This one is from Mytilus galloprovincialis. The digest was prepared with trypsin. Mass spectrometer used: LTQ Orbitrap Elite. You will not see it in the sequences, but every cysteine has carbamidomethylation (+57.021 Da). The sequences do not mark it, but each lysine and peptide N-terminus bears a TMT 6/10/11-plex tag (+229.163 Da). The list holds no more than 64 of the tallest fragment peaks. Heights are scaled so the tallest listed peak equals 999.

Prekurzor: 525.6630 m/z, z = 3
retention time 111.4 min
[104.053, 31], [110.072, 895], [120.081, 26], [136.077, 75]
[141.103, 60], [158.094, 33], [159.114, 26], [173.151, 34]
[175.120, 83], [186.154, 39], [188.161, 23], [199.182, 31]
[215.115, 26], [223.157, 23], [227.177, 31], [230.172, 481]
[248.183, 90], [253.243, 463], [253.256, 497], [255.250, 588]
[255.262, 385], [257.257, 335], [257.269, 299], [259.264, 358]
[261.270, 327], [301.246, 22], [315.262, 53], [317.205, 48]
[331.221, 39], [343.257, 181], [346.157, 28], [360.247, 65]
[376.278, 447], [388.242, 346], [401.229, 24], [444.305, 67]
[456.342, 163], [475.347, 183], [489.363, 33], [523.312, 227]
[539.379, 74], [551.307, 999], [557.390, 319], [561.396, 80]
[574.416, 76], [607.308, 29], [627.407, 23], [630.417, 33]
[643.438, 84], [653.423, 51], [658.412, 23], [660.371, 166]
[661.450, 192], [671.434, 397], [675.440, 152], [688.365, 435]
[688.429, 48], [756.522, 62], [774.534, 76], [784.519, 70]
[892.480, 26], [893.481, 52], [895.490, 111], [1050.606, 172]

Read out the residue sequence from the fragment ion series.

Since the precursor at m/z 525.6630 has charge 3+, its neutral mass is 1573.967 Da.

The y series is read from the C-terminus and starts from water plus a proton (19.018):
y1 376.278: +357.260 = K(+229.16)
y2 475.347: +99.069 = V
y3 574.416: +99.069 = V
y4 661.450: +87.034 = S
y5 774.534: +113.084 = L/I
The last y ion falls 800.44 short of MH+, which corresponds to an unresolved gap

Series: b; read from: N-terminus; start: a proton (1.007):
b1 317.205: +316.198 = S with the terminal +229.16
b2 388.242: +71.037 = A
b3 551.307: +163.065 = Y
b4 688.365: +137.058 = H

From b 688.365, y 774.534 and the neutral mass: 113.08 = L/I

Spectrum assigned to SAYHLLSVVK (calc. 1573.960 Da). Caveat: nothing in these steps tells L from I.

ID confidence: 0.99
Annotation: 110.072 = H immonium | 136.077 = Y immonium | 199.182 = LL-CO internal | 227.177 = LL internal | 230.172 = cleaved tag | 317.205 = b1 | 360.247 = a2 | 376.278 = y1 | 388.242 = b2 | 401.229 = b5++ | 475.347 = y2 | 523.312 = a3 | 551.307 = b3 | 557.390 = y3-NH3 | 574.416 = y3 | 643.438 = y4-H2O | 660.371 = a4 | 661.450 = y4 | 688.365 = b4 | 756.522 = y5-H2O | 774.534 = y5